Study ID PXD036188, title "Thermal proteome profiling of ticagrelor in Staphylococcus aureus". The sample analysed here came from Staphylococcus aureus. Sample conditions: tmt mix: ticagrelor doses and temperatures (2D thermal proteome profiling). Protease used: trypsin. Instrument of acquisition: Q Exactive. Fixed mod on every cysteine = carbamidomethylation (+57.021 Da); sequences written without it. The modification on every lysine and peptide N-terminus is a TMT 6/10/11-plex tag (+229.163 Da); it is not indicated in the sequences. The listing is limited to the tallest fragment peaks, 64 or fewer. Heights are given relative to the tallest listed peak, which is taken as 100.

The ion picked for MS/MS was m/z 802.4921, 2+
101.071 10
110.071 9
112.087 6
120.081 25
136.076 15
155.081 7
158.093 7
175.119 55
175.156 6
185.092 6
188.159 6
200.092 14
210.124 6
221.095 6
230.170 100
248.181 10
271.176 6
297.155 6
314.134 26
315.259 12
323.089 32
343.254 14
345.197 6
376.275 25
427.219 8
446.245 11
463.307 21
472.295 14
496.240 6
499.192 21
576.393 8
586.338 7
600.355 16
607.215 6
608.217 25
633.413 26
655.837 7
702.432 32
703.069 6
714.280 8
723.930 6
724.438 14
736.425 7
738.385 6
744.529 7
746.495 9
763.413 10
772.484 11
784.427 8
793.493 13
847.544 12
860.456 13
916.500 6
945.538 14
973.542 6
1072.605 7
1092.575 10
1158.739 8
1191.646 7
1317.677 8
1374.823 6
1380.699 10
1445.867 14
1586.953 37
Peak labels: 112.087 R-NH3 immonium, 158.093 y1-NH3, 175.119 y1, 230.170 tag ion, 446.245 b2, 744.529 y4, 793.493 precursor-H2O²⁺, 860.456 b6, 945.538 a7, 973.542 b7, 1072.605 b8, 1158.739 y8
Sequences that fit:
1. SETALELVKR (prob. 90%)
Elemental formula: C65[13C]8H128N16[15N]2O21
Explained intensity: 28%
Protein: HPr kinase/phosphorylase (hprK, P60700)
Species: Staphylococcus aureus
Observed mass: 1602.970 Da